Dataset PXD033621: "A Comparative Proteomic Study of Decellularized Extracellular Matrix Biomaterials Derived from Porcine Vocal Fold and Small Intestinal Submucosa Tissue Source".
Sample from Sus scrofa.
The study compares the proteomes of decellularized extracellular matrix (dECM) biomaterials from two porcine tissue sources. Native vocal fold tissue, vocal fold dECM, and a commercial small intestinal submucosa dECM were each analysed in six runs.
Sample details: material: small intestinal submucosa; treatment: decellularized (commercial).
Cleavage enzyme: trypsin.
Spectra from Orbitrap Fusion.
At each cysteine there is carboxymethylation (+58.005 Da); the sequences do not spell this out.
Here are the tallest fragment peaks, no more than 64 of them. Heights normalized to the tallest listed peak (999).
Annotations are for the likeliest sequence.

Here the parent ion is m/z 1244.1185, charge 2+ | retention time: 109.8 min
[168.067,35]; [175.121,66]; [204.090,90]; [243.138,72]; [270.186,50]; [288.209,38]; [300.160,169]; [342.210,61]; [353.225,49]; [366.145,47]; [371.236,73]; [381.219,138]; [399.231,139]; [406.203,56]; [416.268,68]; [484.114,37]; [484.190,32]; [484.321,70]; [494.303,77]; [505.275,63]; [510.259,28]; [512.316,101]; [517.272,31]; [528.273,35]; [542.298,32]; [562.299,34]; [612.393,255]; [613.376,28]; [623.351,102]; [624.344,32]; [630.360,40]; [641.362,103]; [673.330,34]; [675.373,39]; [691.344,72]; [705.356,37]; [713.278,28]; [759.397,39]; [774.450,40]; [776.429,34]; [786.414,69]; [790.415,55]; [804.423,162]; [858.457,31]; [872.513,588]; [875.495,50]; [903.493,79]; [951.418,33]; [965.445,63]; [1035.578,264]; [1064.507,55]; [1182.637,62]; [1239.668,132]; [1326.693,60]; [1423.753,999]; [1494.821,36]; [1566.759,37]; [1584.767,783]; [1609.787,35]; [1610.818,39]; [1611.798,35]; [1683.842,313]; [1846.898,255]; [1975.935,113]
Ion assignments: 175.121 (y1+); 288.209 (y2+); 416.268 (y3+); 612.393 (y5+); 872.513 (y7+); 1035.578 (y8+); 1182.637 (y9+); 1239.668 (y10+); 1326.693 (y11+); 1423.753 (y12+); 1584.767 (y13+); 1683.842 (y14+); 1846.898 (y15+); 1975.935 (y16+); 300.160 (b3+); 399.231 (b4+); 512.316 (b5+); 641.362 (b6+); 804.423 (b7+); 903.493 (b8+); 1064.507 (b9+); 1566.759 (y13-H2O+); 381.219 (b4-H2O+); 494.303 (b5-H2O+); 623.351 (b6-H2O+); 786.414 (b7-H2O+); 371.236 (a4+); 484.321 (a5+); 776.429 (a7+); 875.495 (a8+); 243.138 (int. LE); 270.186 (int. GLV); 406.203 (int. LEY); 505.275 (int. VLEY)
Leading candidate: EGLVLEYVCPSGFYPYPVQIR
Confidence in the match: near certain
Modified residues: only the fixed ones; Theoretical neutral mass: 2486.2192 Da; Intensity explained: 82%; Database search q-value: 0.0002